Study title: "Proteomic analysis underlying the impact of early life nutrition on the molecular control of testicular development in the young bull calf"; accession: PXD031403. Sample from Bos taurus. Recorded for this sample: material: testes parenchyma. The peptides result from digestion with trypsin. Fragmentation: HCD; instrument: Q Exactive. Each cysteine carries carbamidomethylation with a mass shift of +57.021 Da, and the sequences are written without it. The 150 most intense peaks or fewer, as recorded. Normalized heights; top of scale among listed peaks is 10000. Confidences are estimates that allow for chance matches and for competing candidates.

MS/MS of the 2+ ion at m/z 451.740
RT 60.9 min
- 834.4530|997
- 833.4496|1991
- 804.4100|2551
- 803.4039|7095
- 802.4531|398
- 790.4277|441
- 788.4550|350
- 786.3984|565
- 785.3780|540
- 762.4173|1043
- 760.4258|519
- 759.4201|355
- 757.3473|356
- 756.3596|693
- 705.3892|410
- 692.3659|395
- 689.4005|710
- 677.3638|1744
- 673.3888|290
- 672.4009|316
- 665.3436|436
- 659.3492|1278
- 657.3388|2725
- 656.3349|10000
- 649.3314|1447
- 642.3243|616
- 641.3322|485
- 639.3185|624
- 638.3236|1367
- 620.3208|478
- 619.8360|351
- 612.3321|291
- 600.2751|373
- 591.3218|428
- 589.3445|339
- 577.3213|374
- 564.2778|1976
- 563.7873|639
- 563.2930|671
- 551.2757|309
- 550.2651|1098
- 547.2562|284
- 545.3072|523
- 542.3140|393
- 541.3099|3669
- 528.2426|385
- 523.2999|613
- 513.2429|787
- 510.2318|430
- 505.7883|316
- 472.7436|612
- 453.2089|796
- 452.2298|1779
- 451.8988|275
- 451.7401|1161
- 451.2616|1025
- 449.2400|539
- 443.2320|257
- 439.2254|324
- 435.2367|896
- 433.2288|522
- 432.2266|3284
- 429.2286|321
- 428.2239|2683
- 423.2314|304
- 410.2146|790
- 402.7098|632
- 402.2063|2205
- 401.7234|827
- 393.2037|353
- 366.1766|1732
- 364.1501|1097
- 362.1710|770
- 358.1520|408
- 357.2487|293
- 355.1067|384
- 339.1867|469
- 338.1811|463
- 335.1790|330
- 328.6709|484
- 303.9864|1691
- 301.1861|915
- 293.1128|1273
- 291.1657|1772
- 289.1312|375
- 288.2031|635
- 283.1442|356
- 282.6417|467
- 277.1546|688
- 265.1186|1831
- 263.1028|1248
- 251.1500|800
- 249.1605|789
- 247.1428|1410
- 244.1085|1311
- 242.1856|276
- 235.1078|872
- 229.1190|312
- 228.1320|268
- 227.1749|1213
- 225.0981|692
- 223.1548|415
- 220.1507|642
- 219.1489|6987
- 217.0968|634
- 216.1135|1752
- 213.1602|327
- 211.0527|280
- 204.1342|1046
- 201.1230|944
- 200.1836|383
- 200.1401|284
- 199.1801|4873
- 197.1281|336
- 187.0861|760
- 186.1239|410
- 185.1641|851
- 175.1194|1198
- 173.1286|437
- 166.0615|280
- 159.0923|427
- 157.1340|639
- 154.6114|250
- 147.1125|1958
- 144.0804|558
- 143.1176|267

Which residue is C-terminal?
Lysine [K].

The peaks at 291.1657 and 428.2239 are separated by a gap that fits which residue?
The spacing comes out at 137.0582. That corresponds to histidine (H), residue mass 137.0589.

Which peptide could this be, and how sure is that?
{"VFDLHSGK": 0.99}

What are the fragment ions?
147.1125 (y1 +K), 204.1342 (y2 +G), 291.1657 (y3 +S), 428.2239 (y4 +H), 541.3099 (y5 +L), 656.3349 (y6 +D), 328.6709 (y6^2), 803.4039 (y7 +F), 402.2063 (y7^2), 247.1428 (b2 +VF), 362.1710 (b3 +D), 756.3596 (b7), 186.1239 (y2-H2O), 410.2146 (y4-H2O), 523.2999 (y5-H2O), 638.3236 (y6-H2O), 393.2037 (y7-H2O^2), 219.1489 (a2), 451.7401 (prec^2), 201.1230 (int(DL-CO)), 223.1548 (int(LH-CO)), 225.0981 (int(HS)), 229.1190 (int(DL)), 235.1078 (int(FD-CO)), 251.1500 (int(LH)), 263.1028 (int(FD)), 338.1811 (int(LHS)), 366.1766 (int(DLH)), 453.2089 (int(DLHS)), 513.2429 (int(FDLH)), 220.1507 (a2 13C), 402.7098 (y7^2 13C), 429.2286 (y4 13C), 542.3140 (y5 13C), 657.3388 (y6 13C), 804.4100 (y7 13C)

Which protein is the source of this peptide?
Endoplasmic reticulum resident protein 44 (ERP44, Q3T0L2), residues 348 to 355.